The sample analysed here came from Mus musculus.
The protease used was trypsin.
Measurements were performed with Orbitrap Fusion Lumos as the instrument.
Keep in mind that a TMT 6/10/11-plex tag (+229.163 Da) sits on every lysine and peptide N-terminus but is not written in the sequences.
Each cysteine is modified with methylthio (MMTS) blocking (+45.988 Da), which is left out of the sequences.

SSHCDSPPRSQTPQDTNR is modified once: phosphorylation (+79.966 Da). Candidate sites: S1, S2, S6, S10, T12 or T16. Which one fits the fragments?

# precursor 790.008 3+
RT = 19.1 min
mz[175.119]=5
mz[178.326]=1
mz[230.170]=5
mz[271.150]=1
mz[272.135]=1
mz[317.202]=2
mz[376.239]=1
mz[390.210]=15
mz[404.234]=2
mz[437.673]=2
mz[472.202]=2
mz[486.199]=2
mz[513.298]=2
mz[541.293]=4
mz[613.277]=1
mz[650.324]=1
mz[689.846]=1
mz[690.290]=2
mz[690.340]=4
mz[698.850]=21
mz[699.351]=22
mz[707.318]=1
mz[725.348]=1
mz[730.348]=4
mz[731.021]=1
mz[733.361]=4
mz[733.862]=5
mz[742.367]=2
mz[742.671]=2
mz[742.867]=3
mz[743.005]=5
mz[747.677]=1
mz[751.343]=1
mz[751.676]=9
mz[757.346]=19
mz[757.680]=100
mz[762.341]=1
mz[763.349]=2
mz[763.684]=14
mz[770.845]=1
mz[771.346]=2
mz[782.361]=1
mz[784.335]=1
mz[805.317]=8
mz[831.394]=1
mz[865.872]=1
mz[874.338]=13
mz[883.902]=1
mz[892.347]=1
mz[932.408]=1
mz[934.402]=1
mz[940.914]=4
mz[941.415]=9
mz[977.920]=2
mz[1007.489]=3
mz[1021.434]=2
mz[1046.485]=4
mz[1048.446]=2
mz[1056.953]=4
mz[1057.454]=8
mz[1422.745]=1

Placement on S6 fits b2 at 404.234, b3 at 541.293 and b5 at 805.317; placement on S2 does not. A modification at S6 accounts for y11^2+ at 650.324, y12^2+ at 698.850 and y9 at 1046.485, whereas one at S10 does not. S6 accounts for b2 at 404.234, b3 at 541.293 and b5 at 805.317, which S1 cannot do. The position is S6, as in SSHCDS[Phospho]PPRSQTPQDTNR.

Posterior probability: 0.99
Peak annotations: {"175.119": "y1", "390.210": "y3", "730.348": "y6", "831.394": "y7", "1046.485": "y9", "650.324": "y11^2+", "698.850": "y12^2+", "317.202": "b1", "404.234": "b2", "541.293": "b3", "271.150": "b3^2+", "690.290": "b4", "805.317": "b5", "272.135": "y2-17", "689.846": "y12-18^2+", "690.340": "y12-17^2+", "733.361": "y13-98^2+", "874.338": "b6-98", "437.673": "b6-98^2+", "486.199": "b7-98^2+", "770.845": "b12-98^2+", "940.914": "b15-98^2+", "376.239": "a2", "513.298": "a3", "757.346": "parent-98^3+", "784.335": "parent-17^3+", "230.170": "cleaved tag", "699.351": "y12^2+ M+1", "733.862": "y13-98^2+ M+1", "771.346": "b12-98^2+ M+1", "941.415": "b15-98^2+ M+1"}